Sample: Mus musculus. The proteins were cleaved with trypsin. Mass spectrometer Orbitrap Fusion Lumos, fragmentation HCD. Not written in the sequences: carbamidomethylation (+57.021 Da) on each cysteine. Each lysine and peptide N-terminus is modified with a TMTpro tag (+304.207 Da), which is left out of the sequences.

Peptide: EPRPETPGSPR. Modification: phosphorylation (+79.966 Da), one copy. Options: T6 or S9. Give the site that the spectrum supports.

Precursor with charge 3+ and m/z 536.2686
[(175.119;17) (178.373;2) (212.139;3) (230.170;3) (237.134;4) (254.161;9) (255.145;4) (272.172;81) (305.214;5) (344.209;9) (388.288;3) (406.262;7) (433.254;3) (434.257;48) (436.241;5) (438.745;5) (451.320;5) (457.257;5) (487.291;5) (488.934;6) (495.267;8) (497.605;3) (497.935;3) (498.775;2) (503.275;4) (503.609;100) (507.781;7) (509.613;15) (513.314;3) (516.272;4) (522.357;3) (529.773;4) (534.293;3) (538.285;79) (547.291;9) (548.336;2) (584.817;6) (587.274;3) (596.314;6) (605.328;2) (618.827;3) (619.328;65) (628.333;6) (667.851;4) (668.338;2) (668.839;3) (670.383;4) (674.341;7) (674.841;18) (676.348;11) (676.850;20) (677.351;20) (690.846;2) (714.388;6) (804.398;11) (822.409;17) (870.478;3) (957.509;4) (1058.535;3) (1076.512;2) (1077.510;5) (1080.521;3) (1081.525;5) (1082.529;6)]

Looking at b6^2+ at 507.781 and b8^2+ at 584.817, the match is with S9, not with T6. The residue carrying it is S9: EPRPETPGS(ph)PR.

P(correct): 0.98
What each peak is: y1 (175.12); y2-18 (254.16); y2-17 (255.15); y2 (272.17); cleaved tag (305.21); b3^2+ (344.21); a1 (406.26); b1 (434.26); b5^2+ (457.26); y5-98 (495.27); b6-18^2+ (498.78); precursor-98^3+ (503.61); b6^2+ (507.78); y10-98^2+ (538.29); b8^2+ (584.82); y10^2+ (587.27); y6-98 (596.31); b9-98^2+ (619.33); b10-98^2+ (667.85); b3-17 (670.38); y8-98 (822.41)